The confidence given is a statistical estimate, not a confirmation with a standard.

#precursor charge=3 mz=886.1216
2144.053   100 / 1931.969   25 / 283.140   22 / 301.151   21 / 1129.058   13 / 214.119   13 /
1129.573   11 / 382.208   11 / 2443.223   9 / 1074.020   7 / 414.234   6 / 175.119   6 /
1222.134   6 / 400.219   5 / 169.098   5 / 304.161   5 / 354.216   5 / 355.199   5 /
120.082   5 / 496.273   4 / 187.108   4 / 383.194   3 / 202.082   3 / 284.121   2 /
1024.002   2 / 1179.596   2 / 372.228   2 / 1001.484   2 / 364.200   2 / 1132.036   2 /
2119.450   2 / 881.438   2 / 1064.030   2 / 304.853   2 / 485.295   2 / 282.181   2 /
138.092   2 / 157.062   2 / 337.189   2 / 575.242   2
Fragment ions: 169.098 is int. SV-18; 175.119 is y1; 187.108 is int. SV; 202.082 is int. NS; 214.119 is b2; 283.140 is b3-18; 284.121 is b3-17; 301.151 is b3; 304.161 is y2; 382.208 is b4-18; 383.194 is b4-17; 400.219 is b4; 414.234 is int. NSVL; 496.273 is b5-17; 881.438 is y15(2+); 1024.002 is y18(2+); 1931.969 is y17; 2144.053 is y19; 2443.223 is y22
Potential peptides: {"VNSVLPDAVLQGSAIWGSSWREER": "90%"}
Calculated mass: 2655.3405 Da
Explained intensity: 77%
Bond coverage: 9 of 23
Protein match: Uncharacterized oxidoreductase YuxG (yuxG, P40747)
Residues: 604-627
Protein's organism: Bacillus subtilis
Stretches of unproven order: V1-N2, A8-V9, L10-E22

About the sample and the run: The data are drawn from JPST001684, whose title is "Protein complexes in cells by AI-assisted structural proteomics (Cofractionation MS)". The sample was prepared from Bacillus subtilis subsp. subtilis str. 168. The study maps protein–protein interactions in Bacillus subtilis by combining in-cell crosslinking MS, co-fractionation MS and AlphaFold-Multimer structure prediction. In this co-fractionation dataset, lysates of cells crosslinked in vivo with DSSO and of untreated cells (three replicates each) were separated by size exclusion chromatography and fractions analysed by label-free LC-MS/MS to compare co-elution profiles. Sample details: strain: 168. The sample was digested using trypsin. Instrument used: Q Exactive.